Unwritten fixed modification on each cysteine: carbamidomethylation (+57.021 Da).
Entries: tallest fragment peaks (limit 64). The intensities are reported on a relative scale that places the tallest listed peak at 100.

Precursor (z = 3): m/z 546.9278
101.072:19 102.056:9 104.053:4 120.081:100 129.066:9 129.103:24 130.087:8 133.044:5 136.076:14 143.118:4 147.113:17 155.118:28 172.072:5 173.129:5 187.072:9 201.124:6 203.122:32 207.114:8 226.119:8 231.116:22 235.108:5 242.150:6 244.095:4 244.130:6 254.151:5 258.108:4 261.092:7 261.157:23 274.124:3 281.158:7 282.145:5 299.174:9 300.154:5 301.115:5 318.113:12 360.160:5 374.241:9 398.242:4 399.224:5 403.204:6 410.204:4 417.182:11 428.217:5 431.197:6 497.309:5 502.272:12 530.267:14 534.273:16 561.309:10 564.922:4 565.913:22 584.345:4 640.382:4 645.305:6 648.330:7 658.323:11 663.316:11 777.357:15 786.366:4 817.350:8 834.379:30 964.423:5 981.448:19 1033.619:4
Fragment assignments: 147.113 (y1 +K); 261.157 (y2 +N); 374.241 (y3 +L); 534.273 (y4 +C); 663.316 (y5 +E); 777.357 (y6 +N); 834.379 (y7 +G); 981.448 (y8 +F); 231.116 (b2 +VM); 360.160 (b3 +E); 417.182 (b4 +G); 530.267 (b5 +L); 658.323 (b6 +Q); 129.103 (y1-H2O); 130.087 (y1-NH3); 244.130 (y2-NH3); 645.305 (y5-H2O); 817.350 (y7-NH3); 964.423 (y8-NH3); 203.122 (a2); 502.272 (a5); 172.072 (int(GN)); 187.072 (int(EG)); 242.150 (int(LQ)); 244.095 (int(NE)); 261.092 (int(ME)); 274.124 (int(CL)); 282.145 (int(EGL-H2O)); 299.174 (int(GLQ)); 300.154 (int(EGL)); 301.115 (int(GNE)); 318.113 (int(MEG)); 428.217 (int(EGLQ)); 431.197 (int(MEGL)); 101.072 (imm(Q)); 102.056 (imm(E)); 104.053 (imm(M)); 120.081 (imm(F)); 133.044 (imm(C(cam)))
Proposed sequence: VMEGLQFGNECLNK
Est. probability: 99%
Molecular formula: C69H111N19O23S2
Mass error: +4.5 ppm
Matched intensity: 74%
From protein: Charged multivesicular body protein 6 (CHMP6, Q96FZ7)
Neutral mass: 1637.762 Da

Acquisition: The material is from Homo sapiens. Recorded for this sample: material: colorectal tissue, microdissected cells (FFPE); clinical group: adenoma. The proteins were cleaved with trypsin. Method used for fragmentation: HCD.